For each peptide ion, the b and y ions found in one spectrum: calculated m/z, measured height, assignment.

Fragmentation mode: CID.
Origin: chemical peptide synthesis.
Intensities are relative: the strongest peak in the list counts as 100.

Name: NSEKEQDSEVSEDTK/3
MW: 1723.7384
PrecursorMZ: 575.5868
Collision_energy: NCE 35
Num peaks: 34
230.114 5 b_4++
248.160 24 y_2
290.135 2 y_5++
331.125 3 b_3
339.669 11 y_6++
358.664 3 b_6++
363.187 10 y_3
404.190 4 y_7++
416.178 13 b_7++
447.706 8 y_8++
459.220 32 b_4
492.230 26 y_4
505.220 6 y_9++
524.215 89 b_9++
569.249 8 y_10++
579.262 10 y_5
588.262 9 b_5
617.265 15 b_11++
633.770 8 y_11++
678.330 100 y_6
681.786 4 b_12++
697.818 1 y_12++
716.321 17 b_6
739.300 20 b_13++
762.339 4 y_13++
789.824 8 b_14++
805.855 4 y_14++
807.373 25 y_7
831.348 17 b_7
894.405 11 y_8
918.380 6 b_8
1009.432 4 y_9
1047.422 14 b_9
1146.491 2 b_10

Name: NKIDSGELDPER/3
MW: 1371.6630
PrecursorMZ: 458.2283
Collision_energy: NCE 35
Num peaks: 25
175.119 5 y_1
201.111 19 y_3++
243.145 2 b_2
258.624 9 y_4++
304.162 4 y_2
315.166 15 y_5++
356.229 2 b_3
372.680 19 b_7++
379.688 2 y_6++
401.214 100 y_3
408.198 2 y_7++
429.222 28 b_8++
451.714 1 y_8++
471.256 2 b_4
486.735 97 b_9++
516.241 60 y_4
535.262 2 b_10++
558.288 2 b_5
565.770 1 y_10++
599.783 8 b_11++
615.310 4 b_6
629.325 20 y_5
744.352 26 b_7
857.436 3 b_8
972.463 5 b_9

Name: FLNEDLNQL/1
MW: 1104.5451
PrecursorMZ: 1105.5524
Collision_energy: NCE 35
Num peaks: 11
374.203 2 y_3
487.287 5 y_4
504.245 5 b_4
602.314 8 y_5
619.272 14 b_5
731.357 5 y_6
732.356 34 b_6
845.400 21 y_7
846.399 34 b_7
958.484 8 y_8
974.458 100 b_8

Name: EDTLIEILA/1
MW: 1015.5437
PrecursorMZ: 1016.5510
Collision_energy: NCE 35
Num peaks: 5
459.209 1 b_4
572.293 6 b_5
701.335 16 b_6
814.419 68 b_7
927.503 100 b_8

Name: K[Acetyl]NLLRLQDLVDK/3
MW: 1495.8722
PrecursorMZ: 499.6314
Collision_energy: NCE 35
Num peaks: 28
143.081 1 b_2++
147.113 3 y_1
262.140 11 y_2
285.156 27 b_2
334.216 7 b_5++
359.193 1 y_6++
361.208 3 y_3
390.758 10 b_6++
398.240 29 b_3
415.735 2 y_7++
454.787 9 b_7++
474.292 16 y_4
493.785 57 y_8++
511.324 4 b_4
512.301 11 b_8++
550.327 83 y_9++
568.843 8 b_9++
589.319 15 y_5
606.869 100 y_10++
618.377 5 b_10++
663.891 60 y_11++
667.425 7 b_5
675.891 12 b_11++
717.378 5 y_6
780.509 2 b_6
830.462 5 y_7
908.568 2 b_7
1023.595 1 b_8

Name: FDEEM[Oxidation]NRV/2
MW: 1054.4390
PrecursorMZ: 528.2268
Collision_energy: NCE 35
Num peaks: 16
263.103 64 b_2
268.136 3 y_4++
274.187 11 y_2
388.230 65 y_3
392.145 20 b_3
397.179 16 y_6++
454.693 8 y_7++
469.687 100 b_7++
521.188 13 b_4
535.266 36 y_4
664.308 55 y_5
668.223 11 b_5
782.266 3 b_6
793.351 100 y_6
908.378 21 y_7
938.367 3 b_7

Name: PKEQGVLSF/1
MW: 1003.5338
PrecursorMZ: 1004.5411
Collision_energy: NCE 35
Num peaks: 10
355.198 2 b_3
465.271 2 y_4
483.256 4 b_4
540.278 5 b_5
639.346 61 b_6
650.351 7 y_6
752.430 100 b_7
779.393 5 y_7
839.462 74 b_8
907.488 4 y_8

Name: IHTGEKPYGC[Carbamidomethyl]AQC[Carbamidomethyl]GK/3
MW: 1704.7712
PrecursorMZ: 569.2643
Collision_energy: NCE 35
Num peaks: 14
251.150 21 b_2
352.198 2 b_3
364.165 1 y_3
492.223 2 y_4
520.718 5 y_9++
538.262 2 b_5
563.261 100 y_5
584.766 4 y_10++
649.287 2 y_11++
677.798 15 y_12++
723.291 1 y_6
728.321 85 y_13++
780.313 6 y_7
1040.429 4 y_9

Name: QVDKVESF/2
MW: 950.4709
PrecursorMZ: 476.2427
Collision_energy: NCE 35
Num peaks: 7
166.086 62 y_1
253.118 100 y_2
382.161 12 y_3
393.703 38 b_7++
699.367 12 b_6
724.351 38 y_6
786.399 12 b_7

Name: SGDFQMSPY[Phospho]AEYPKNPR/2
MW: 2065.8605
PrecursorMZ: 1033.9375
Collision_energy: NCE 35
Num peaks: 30
386.215 8 y_3
407.156 3 b_4
514.310 3 y_4
535.215 5 b_5
609.271 2 y_9++
611.362 93 y_5
657.798 7 y_10++
666.255 9 b_6
701.314 8 y_11++
753.287 14 b_7
766.834 9 y_12++
774.426 46 y_6
830.863 2 y_13++
841.334 4 b_14++
850.340 1 b_8
903.468 14 y_7
904.397 56 y_14++
961.911 11 y_15++
974.505 12 y_8
990.422 7 y_16++
1093.370 3 b_9
1164.407 4 b_10
1217.535 11 y_9
1293.449 12 b_11
1314.588 100 y_10
1401.620 63 y_11
1456.513 25 b_12
1532.660 18 y_12
1681.660 4 b_14
1795.703 8 b_15

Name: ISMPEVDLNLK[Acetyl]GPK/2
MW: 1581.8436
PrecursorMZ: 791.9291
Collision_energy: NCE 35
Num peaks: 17
301.187 5 y_3
471.293 3 y_4
584.377 2 y_5
626.351 100 y_11++
657.328 2 b_6
691.871 36 y_12++
698.420 6 y_6
735.387 1 y_13++
772.355 3 b_7
811.504 6 y_7
885.439 1 b_8
926.531 15 y_8
1025.599 7 y_9
1112.566 1 b_10
1154.642 3 y_10
1251.694 22 y_11
1282.671 4 b_11

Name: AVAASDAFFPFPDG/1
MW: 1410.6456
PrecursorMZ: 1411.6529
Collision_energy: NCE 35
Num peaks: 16
435.187 2 y_4
532.240 25 y_5
586.283 2 b_7
679.309 58 y_6
733.352 16 b_8
826.377 10 y_7
880.420 100 b_9
897.414 4 y_8
977.473 11 b_10
1012.441 1 y_9
1099.473 3 y_10
1124.541 60 b_11
1170.510 4 y_11
1221.594 2 b_12
1241.547 6 y_12
1336.621 12 b_13

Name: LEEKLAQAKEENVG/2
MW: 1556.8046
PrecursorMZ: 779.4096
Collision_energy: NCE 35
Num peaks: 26
243.134 2 b_2
372.177 6 b_3
373.688 3 y_7++
418.193 2 y_4
442.248 2 b_8++
473.235 2 y_9++
500.271 8 b_4
547.236 3 y_5
593.825 15 y_11++
613.356 26 b_5
635.338 14 b_11++
658.346 44 y_12++
675.331 21 y_6
684.393 35 b_6
692.359 36 b_12++
741.894 100 b_13++
746.368 26 y_7
812.451 22 b_7
874.427 11 y_8
883.488 23 b_8
945.464 27 y_9
1011.583 15 b_9
1058.548 16 y_10
1140.626 6 b_10
1186.643 2 y_11
1269.668 7 b_11